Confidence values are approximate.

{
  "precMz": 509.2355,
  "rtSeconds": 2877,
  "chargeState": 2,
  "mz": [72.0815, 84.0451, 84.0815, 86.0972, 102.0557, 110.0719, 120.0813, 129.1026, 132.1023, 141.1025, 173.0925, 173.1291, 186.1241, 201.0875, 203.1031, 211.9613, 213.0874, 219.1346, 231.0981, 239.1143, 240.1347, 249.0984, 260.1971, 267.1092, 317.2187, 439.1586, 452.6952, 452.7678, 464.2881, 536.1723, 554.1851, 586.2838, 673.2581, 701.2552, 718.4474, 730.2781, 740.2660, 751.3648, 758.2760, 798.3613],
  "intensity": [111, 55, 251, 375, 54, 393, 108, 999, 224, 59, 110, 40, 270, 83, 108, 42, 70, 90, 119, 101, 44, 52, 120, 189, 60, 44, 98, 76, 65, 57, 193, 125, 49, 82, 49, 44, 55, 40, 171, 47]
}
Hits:
1. HEGDDFGKL (prob. 99%)
Elemental formula: C44H64N12O16 | Calculated monoisotopic mass: 1016.4563 Da | Error: +0.1 ppm | Bond coverage: 6 of 8 | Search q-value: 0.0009 | Protein's organism: Homo sapiens | Neutral mass: 1016.456 Da
Assignments: 132.10: y1, 260.20: y2, 317.22: y3, 464.29: y4, 751.36: y7, 267.11: b2, 439.16: b4, 554.19: b5, 701.26: b6, 758.28: b7, 249.10: b2-H2O, 536.17: b5-H2O, 740.27: b7-H2O, 239.11: a2, 673.26: a6, 730.28: a7, 186.12: GK internal, 84.05: immonium E-H2O, 84.08: immonium K-NH3, 86.10: immonium L/I, 102.06: immonium E, 110.07: immonium H, 120.08: immonium F

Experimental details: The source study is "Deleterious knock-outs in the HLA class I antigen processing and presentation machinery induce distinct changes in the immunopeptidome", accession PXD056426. Sample source (organism): Homo sapiens. The sample: strain: HAP1; material: cultured cells; extract: HLA class I immunopeptides (W6/32 immunoprecipitation). The samples were not digested with a protease. Instrument used: Q Exactive HF. Fragmentation used: HCD.